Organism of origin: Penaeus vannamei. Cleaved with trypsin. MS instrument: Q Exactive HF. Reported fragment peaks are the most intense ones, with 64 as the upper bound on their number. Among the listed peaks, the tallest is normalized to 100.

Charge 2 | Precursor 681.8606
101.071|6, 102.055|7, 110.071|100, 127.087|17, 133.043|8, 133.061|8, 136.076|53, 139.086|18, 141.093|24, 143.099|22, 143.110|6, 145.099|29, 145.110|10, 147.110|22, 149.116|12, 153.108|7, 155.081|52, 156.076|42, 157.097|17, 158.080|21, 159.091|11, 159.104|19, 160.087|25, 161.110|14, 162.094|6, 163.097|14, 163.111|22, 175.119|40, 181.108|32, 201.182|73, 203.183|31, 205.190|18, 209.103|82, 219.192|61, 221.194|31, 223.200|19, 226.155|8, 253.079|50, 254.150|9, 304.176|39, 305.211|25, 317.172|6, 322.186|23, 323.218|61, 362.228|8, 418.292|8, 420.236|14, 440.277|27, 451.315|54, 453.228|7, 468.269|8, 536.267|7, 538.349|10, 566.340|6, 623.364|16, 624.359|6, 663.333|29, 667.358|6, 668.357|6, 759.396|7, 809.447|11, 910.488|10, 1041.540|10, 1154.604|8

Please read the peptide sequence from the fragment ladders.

The neutral mass calculated from the precursor m/z 681.8606 and charge 2+ is 1361.707 Da.

Reading the y ions from the C-terminus, with water plus a proton (19.018) as the start:
y1 451.315: +432.297 = K(+304.21)
y2 566.340: +115.025 = D
y3 623.364: +57.024 = G
y4 809.447: +186.083 = W
y5 910.488: +101.041 = T
y6 1041.540: +131.052 = M
y7 1154.604: +113.064 = L/I
The last y ion falls 208.11 short of MH+, which corresponds to a gap that fits A + H (order open)

b series, N-terminal end first, starting from the mass of a proton (1.007):
b2 209.103: +208.096 = a gap that fits A + H (order open)
b3 322.186: +113.083 = L/I
b4 453.228: +131.042 = M

These singly charged ions give only part of the sequence: (208.096 Da)LMTWGDK(itraq8). L stands for leucine or isoleucine, which have the same mass.

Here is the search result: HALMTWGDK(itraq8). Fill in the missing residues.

208.096 = HA (calculated 208.096)
Its calculated mass is 1361.707 Da, and the precursor gives 1361.707.

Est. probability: 99%
Fragment matches:
110.071: imm H
209.103: b2
451.315: y1
304.176: b3-H2O
181.108: a2
305.211: whole tag
322.186: b3
623.364: y3
809.447: y4
159.091: imm W
910.488: y5
1041.540: y6
1154.604: y7
536.267: b5-H2O
453.228: b4
566.340: y2